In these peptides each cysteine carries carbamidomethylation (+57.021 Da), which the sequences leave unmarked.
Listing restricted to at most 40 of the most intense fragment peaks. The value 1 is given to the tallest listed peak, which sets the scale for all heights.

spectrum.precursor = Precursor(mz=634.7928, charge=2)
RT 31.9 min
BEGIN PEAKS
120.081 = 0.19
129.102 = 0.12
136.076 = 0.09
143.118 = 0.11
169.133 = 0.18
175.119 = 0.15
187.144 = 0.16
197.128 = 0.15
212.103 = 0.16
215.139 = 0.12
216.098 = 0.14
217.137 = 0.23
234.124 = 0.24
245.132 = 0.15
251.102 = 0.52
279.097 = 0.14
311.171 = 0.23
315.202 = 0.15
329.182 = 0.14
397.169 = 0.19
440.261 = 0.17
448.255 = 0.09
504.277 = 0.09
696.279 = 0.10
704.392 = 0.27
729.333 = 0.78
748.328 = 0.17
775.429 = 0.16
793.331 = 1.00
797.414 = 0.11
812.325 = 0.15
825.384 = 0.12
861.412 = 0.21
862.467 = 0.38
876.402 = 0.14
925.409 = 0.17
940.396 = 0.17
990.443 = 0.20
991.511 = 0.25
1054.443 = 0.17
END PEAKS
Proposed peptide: LTNFPEM[+15.9949]MNR - 50% or LTNFPEMM[+15.9949]NR - 50%
Source protein: COP9 signalosome complex subunit 2 (COPS2, P61201)
Residues: 82-91
Neutral mass: 1267.571 Da
Peak assignments for the first candidate: Imm-F = 120.081, y1 = 175.119, a2 = 187.144, b2-H2O = 197.128, b2 = 215.139, b3-H2O = 311.171, b3 = 329.182, y6^2+ = 397.169, y5 = 696.279, y6-CH4SO = 729.333, y6 = 793.331, y7-CH4SO = 876.402, y7 = 940.396, y8-CH4SO = 990.443, y8 = 1054.443
Likely interfering peptide: DYESASLTEVR, 2+, precursor 635.30. Ions: b2 = 279.097, y4 = 504.277, y6 = 704.392, y7 = 775.429, y8 = 862.467

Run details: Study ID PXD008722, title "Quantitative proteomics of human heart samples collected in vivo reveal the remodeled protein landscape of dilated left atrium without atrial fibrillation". The sample originates from Homo sapiens. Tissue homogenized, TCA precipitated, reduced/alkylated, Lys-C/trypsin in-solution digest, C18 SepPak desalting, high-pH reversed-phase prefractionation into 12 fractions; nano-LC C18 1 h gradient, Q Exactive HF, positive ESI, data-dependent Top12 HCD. Experimental condition: material: right atrium biopsy; clinical group: mitral valve regurgitation; fraction: 12. The peptides come from proteins digested with trypsin. For these spectra the fragmentation method was HCD.